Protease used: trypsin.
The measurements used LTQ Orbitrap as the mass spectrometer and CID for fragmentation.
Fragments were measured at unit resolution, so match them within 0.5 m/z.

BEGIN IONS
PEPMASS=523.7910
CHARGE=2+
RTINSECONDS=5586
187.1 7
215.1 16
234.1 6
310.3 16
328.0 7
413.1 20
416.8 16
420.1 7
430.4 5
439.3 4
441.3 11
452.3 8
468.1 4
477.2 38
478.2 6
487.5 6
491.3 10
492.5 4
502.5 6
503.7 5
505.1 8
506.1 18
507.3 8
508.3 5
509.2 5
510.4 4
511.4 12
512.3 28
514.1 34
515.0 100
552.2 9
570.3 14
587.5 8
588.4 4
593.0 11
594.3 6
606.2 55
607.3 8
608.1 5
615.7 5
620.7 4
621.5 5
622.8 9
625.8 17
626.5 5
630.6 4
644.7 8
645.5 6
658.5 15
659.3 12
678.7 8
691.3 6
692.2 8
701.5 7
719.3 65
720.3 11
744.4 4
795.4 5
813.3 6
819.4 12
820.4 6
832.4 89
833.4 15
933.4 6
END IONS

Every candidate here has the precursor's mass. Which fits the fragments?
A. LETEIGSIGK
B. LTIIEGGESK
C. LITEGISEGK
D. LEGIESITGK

B (LTIIEGGESK).

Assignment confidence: 0.99
Matched peaks: y2 +SK 234.1; y4 +GE 420.1; y5 +G 477.2; y6 +E 606.2; y7 +I 719.3; y8 +I 832.4; y8²⁺ 416.8; y9 +T 933.4; b2 +LT 215.1; b4 +II 441.3; b5 +E 570.3; b8 +GGE 813.3; b3-H2O 310.3; b5-H2O 552.2; b8-H2O 795.4; a2 187.1; prec-H2O²⁺ 515.0; y5 iso1 478.2; y6 iso1 607.3; y7 iso1 720.3; y8 iso1 833.4